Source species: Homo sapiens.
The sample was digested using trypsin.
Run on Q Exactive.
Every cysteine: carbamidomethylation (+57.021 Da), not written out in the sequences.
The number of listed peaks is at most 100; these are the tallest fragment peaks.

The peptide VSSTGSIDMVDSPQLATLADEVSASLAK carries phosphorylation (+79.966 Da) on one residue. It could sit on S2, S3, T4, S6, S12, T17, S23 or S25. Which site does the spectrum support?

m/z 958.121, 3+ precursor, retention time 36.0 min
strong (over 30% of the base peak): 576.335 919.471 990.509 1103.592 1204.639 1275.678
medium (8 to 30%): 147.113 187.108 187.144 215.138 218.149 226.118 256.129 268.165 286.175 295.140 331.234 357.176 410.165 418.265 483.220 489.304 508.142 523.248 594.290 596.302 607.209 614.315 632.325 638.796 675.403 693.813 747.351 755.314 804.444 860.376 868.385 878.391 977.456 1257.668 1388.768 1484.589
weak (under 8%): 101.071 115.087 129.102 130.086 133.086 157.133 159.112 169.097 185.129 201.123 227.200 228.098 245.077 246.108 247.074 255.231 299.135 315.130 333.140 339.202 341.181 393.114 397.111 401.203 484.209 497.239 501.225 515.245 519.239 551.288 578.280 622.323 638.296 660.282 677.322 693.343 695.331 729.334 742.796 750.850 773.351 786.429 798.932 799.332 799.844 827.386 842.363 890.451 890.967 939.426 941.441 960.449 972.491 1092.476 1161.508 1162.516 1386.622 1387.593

The signal assigned to y12 at 1204.639, y13 at 1275.678 and y14 at 1388.768 is compatible with S12 and not with T17. Checked against b8 at 747.351, b9 at 878.391 and b10 at 977.456: S12 fits, no fit for S6. Checked against b8 at 747.351, b9 at 878.391 and b10 at 977.456: S12 fits, no fit for T4. The modification lies on S12, hence VSSTGSIDMVDS(ph)PQLATLADEVSASLAK.

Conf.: secure, 99%
Identified fragments: 101.071 [Imm-Q]; 129.102 [y1-H2O]; 130.086 [y1-NH3]; 147.113 [y1]; 157.133 [int. LA-CO]; 159.112 [a2]; 169.097 [b2-H2O]; 185.129 [int. LA]; 187.108 [b2]; 187.144 [int. TL-CO]; 201.123 [y2-NH3]; 215.138 [int. TL]; 218.149 [y2]; 226.118 [int. PQ]; 228.098 [int. STG-H2O]; 245.077 [int. DE]; 246.108 [int. STG]; 247.074 [int. DM]; 256.129 [b3-H2O]; 268.165 [int. LAT-H2O]; 286.175 [int. LAT]; 331.234 [y3]; 333.140 [int. SSTG]; 339.202 [int. PQL]; 357.176 [b4-H2O]; 393.114 [int. S(ph)PQ]; 401.203 [int. TLAD]; 418.265 [y4]; 489.304 [y5]; 501.225 [b6-H2O]; 508.142 [int. DS(ph)PQ]; 519.239 [b6]; 576.335 [y6]; 614.315 [b7-H2O]; 632.325 [b7]; 675.403 [y7]; 729.334 [b8-H2O]; 747.351 [b8]; 786.429 [y8-H2O]; 798.932 [y16-NH3²⁺]; 804.444 [y8]; 860.376 [b9-H2O]; 878.391 [b9]; 919.471 [y9]; 972.491 [y10-H2O]; 977.456 [b10]; 990.509 [y10]; 1092.476 [b11]; 1103.592 [y11]; 1161.508 [b12-H3PO4]; 1162.516 [b12-H3PO4 isotope]; 1204.639 [y12]; 1257.668 [y13-H2O]; 1275.678 [y13]; 1386.622 [b14-H3PO4]; 1388.768 [y14]; 1484.589 [b14]